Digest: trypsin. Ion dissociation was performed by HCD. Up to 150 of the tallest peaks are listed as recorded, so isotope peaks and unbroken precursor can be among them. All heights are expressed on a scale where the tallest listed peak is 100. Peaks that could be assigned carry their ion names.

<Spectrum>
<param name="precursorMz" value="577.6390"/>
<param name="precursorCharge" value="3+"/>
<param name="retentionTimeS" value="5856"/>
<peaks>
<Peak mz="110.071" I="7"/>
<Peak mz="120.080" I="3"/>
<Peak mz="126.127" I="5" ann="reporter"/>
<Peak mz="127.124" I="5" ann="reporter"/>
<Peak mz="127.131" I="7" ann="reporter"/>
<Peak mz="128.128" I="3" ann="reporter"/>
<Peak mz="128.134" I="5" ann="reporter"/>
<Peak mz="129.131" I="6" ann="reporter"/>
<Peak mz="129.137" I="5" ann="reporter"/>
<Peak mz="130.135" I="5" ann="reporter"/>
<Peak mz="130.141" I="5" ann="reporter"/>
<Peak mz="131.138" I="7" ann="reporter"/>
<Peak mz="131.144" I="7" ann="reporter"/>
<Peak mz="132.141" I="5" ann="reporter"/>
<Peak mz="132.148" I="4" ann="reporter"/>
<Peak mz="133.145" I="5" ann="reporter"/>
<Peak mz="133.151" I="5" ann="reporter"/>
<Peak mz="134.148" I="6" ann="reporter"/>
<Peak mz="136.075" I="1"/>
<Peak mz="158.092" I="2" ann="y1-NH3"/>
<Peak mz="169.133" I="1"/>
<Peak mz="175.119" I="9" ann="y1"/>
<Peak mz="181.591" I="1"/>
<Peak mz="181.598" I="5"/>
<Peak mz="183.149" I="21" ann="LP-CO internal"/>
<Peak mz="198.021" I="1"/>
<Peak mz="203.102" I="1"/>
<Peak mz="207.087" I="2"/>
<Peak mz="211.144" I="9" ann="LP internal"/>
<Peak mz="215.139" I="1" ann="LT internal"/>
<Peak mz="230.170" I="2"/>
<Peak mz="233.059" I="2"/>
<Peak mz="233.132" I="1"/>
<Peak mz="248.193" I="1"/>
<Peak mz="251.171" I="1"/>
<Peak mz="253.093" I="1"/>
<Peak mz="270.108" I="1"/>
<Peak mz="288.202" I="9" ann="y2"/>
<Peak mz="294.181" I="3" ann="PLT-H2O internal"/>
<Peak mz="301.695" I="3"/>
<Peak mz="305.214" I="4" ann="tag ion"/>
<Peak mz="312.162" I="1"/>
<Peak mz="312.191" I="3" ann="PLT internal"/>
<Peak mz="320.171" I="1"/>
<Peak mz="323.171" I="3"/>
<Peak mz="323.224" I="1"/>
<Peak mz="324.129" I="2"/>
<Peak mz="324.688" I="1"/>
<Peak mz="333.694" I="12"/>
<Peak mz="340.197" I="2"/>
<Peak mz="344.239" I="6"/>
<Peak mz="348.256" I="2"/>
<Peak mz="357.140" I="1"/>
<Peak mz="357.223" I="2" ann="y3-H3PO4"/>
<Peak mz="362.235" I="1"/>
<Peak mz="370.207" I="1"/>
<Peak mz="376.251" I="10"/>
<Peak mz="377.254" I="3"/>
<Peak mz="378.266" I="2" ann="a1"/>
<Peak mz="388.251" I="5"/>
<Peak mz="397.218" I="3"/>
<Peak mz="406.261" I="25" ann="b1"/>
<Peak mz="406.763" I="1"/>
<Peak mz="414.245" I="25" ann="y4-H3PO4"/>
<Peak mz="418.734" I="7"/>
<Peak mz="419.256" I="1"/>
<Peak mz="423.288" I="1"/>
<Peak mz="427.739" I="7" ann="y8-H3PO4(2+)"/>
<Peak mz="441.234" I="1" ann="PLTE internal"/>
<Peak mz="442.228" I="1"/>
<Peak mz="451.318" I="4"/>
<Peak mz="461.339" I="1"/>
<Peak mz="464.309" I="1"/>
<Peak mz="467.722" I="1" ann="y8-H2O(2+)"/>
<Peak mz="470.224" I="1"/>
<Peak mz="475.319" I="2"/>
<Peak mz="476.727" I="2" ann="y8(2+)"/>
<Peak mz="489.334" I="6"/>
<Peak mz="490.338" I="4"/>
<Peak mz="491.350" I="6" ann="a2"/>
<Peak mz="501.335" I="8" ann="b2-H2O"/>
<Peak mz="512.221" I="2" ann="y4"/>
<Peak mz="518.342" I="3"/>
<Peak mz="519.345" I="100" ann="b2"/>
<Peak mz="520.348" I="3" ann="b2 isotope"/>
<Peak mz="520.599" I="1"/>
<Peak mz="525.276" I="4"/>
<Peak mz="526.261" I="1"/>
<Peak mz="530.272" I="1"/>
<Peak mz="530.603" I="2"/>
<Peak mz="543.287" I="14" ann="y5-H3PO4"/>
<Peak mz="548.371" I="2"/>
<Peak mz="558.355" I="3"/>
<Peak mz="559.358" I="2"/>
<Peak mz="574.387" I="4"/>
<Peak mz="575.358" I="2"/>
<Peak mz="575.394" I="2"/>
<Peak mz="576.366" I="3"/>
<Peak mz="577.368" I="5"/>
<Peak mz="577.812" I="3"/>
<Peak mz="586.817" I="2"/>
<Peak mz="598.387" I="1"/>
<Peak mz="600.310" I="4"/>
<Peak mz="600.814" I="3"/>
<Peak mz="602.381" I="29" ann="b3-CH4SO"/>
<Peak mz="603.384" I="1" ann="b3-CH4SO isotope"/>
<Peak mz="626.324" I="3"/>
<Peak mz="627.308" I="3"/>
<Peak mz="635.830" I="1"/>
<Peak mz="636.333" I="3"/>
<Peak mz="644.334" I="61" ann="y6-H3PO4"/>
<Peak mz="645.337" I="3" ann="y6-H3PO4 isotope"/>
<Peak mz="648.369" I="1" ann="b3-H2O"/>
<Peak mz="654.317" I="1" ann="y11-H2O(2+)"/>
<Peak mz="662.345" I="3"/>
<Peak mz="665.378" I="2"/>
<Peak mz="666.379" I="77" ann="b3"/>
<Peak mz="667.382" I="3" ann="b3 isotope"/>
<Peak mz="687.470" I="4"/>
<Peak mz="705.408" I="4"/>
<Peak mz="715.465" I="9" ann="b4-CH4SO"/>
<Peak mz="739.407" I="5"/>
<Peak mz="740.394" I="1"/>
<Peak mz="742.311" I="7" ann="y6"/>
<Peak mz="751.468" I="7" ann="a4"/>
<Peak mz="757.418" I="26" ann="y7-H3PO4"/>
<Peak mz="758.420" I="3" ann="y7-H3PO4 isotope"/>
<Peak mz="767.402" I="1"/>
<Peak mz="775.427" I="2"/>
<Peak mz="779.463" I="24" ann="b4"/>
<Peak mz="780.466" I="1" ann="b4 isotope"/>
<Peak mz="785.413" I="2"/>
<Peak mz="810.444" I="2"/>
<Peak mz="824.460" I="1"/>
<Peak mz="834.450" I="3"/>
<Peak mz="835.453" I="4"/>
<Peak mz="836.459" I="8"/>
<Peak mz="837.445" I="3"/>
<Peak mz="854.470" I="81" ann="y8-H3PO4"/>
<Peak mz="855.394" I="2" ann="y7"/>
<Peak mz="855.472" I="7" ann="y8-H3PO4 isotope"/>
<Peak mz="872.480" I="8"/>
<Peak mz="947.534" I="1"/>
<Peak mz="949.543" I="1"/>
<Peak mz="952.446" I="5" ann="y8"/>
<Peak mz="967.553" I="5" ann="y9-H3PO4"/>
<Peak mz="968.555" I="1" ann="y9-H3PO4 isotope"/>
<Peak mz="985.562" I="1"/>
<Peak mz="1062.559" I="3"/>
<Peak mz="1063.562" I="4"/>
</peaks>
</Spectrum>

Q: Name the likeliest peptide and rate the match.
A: [TMTpro]-TLM[Oxidation]LPLTEGS[Phospho]LR - firm, 99%

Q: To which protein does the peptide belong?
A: Mitoguardin 2 (Miga2, Q8BK03), residues 267 to 278.

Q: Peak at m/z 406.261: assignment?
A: The signal at m/z 406.261 corresponds to b1, namely the first residue (T), charge 1+.

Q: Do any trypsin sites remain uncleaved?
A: No missed sites.

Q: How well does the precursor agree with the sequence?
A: The theoretical m/z is 577.6409, which gives an error of -3.4 ppm.